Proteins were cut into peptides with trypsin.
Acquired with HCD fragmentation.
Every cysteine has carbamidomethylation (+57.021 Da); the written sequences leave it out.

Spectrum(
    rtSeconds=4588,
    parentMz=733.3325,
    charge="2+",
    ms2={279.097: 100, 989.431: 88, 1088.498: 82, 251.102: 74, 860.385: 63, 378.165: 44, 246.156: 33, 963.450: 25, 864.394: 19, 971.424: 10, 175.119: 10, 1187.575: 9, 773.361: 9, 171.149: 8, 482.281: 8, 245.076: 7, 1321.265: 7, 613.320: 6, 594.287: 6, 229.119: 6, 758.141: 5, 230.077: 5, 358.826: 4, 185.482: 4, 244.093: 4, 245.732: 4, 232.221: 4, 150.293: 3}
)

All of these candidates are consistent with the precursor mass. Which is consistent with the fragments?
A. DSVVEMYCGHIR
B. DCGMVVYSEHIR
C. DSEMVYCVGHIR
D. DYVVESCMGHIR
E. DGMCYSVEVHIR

Chosen: D (DYVVESCMGHIR). Ion types: b and y; matched: 2 for A, 1 for B, 2 for C, 11 for D and 1 for E.

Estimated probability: 99%
Annotation:
y1: 175.119
VE internal: 229.119
a2: 251.102
b2: 279.097
b3: 378.165
y4: 482.281
y10²⁺: 594.287
y5: 613.320
y6: 773.361
y7: 860.385
y8-H2O: 971.424
y8: 989.431
y9: 1088.498
y10: 1187.575